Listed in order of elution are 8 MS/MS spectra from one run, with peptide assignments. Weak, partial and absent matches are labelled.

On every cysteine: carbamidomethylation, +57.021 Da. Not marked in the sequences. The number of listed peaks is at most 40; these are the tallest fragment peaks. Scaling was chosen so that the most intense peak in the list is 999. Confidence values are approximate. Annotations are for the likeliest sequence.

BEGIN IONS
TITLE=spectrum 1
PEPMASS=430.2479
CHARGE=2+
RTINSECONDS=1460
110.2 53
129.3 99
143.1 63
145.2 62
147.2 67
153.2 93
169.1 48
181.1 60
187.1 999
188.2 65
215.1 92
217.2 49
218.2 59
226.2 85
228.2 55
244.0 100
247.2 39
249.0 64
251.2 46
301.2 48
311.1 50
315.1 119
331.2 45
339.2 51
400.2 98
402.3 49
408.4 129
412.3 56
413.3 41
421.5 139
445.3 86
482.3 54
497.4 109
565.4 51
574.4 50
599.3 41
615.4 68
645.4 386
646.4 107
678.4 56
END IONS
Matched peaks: 147.2 y(1), 187.1 a(2), 215.1 b(2), 218.2 y(2), 331.2 y(3), 421.5 parent-H2O++, 445.3 y(4), 574.4 y(5), 645.4 y(6), 646.4 y(6) isotope
Best match: TIAENLAK
Estimated probability: 0.95
Calculated mass: 858.4811 Da
Share of listed intensity explained: 50%
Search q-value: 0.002
Protein: Dihydroxy-acid dehydratase (ilvD, A0A1P8QVI2)
Precursor neutral mass: 858.481 Da

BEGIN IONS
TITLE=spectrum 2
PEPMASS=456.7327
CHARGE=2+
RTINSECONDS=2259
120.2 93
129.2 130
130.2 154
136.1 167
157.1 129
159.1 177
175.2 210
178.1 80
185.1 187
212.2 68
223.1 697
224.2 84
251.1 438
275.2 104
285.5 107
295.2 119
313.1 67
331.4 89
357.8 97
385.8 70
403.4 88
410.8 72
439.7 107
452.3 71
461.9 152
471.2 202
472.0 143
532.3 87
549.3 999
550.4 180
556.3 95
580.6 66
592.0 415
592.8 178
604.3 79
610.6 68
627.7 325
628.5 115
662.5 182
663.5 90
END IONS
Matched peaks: 136.1 Y immonium, 157.1 y(1)-H2O, 175.2 y(1), 223.1 a(2), 251.1 b(2), 275.2 y(4)++, 452.3 y(3), 532.3 y(4)-NH3, 549.3 y(4), 550.4 y(4) isotope, 662.5 y(5), 663.5 y(5) isotope
Best match: SYLPNYR
Estimated probability: 0.60
Precursor neutral mass: 911.451 Da

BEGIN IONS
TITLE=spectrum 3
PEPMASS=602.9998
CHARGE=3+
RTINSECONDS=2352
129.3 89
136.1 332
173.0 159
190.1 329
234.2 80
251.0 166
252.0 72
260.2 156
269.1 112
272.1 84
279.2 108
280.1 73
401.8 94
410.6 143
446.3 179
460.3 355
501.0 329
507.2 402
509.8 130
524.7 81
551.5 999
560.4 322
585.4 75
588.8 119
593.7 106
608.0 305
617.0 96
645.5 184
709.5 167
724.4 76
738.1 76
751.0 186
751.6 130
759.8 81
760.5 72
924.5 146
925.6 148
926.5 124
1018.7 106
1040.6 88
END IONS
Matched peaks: -
Best match: unassigned
Precursor neutral mass: 1805.978 Da

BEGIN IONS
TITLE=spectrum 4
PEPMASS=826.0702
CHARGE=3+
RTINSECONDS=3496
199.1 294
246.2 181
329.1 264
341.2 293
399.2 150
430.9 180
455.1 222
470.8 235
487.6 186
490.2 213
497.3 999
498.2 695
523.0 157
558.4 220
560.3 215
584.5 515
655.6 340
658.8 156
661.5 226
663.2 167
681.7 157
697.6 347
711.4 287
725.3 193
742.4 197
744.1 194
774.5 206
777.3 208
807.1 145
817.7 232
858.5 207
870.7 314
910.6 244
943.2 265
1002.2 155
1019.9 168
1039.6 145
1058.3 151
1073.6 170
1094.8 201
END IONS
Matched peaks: -
Best match: unidentified
Precursor neutral mass: 2475.189 Da

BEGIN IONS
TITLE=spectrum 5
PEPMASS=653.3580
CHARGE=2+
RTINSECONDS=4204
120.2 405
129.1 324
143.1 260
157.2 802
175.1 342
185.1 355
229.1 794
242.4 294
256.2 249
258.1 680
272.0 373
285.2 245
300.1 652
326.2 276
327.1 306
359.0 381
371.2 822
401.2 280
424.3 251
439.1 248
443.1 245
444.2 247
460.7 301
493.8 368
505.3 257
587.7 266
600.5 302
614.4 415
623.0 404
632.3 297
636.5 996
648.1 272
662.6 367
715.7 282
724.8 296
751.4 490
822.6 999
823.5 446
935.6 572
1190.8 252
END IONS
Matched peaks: 120.2 F immonium, 129.1 y(1)-H2O, 229.1 b(2), 272.0 a(3), 300.1 b(3), 371.2 b(4), 636.5 y(6), 751.4 y(7), 822.6 y(8), 823.5 y(8) isotope, 935.6 y(9)
Best match: IDAALADGTAFLK
Estimated probability: 0.95
Calculated mass: 1304.6976 Da
Share of listed intensity explained: 42%
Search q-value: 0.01
Precursor neutral mass: 1304.701 Da

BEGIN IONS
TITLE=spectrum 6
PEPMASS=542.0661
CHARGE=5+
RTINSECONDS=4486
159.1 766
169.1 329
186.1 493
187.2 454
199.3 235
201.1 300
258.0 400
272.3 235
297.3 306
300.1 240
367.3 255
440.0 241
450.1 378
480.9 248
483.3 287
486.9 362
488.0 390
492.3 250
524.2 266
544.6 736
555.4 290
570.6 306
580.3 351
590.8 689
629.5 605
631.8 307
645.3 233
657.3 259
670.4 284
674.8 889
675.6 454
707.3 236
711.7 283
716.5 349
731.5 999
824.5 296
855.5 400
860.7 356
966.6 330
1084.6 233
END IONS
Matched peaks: 159.1 W immonium, 186.1 b(2), 488.0 y(13)+++, 524.2 b(6)-H2O, 645.3 y(5), 674.8 y(12)++, 716.5 y(6), 731.5 y(13)++, 824.5 y(14)++, 966.6 y(8)
Best match: GQAVADEWMAWLSTGHHIAYAHVR
Estimated probability: 0.90
Calculated mass: 2705.2921 Da
Share of listed intensity explained: 33%
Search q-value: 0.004
Precursor neutral mass: 2705.294 Da

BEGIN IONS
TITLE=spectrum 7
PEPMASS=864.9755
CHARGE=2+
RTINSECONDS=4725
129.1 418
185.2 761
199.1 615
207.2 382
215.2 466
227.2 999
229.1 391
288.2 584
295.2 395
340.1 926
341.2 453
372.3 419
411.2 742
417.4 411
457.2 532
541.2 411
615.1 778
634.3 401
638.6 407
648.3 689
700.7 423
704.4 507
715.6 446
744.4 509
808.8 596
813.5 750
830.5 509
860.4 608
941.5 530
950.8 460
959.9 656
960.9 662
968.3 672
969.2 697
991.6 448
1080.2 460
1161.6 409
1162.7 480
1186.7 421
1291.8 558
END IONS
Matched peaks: 199.1 a(2), 227.2 b(2), 288.2 y(2), 340.1 b(3), 417.4 y(3), 830.5 y(7), 1161.6 y(10)
Best match: LLLVEDSETQALELR
Estimated probability: 0.90
Calculated mass: 1727.9305 Da
Share of listed intensity explained: 20%
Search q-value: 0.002
Protein: histidine kinase (KEC54_15900, A0A1P8QT96)
Precursor neutral mass: 1727.936 Da

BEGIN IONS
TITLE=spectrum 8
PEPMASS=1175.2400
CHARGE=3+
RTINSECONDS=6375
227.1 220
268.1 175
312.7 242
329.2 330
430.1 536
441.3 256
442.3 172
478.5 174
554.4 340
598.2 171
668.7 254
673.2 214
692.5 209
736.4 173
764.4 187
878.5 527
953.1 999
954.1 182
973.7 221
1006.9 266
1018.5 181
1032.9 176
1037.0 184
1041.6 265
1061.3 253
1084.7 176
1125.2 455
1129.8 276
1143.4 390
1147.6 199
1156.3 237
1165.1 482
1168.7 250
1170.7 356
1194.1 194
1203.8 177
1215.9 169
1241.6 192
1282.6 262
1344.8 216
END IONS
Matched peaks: -
Best match: no confident match
Precursor neutral mass: 3522.698 Da

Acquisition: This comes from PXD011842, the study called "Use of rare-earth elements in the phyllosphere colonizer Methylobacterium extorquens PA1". organism=Methylorubrum extorquens PA1. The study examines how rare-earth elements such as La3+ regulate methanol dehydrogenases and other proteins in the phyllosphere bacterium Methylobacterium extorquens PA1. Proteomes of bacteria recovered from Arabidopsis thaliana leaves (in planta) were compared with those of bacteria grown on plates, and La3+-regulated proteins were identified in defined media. Sample conditions: strain: PA1; material: bacterial cells. Cleaved with trypsin. Instrument used: Orbitrap Fusion. Fragmentation used: HCD. Expect fragment mass errors of up to 0.5 m/z.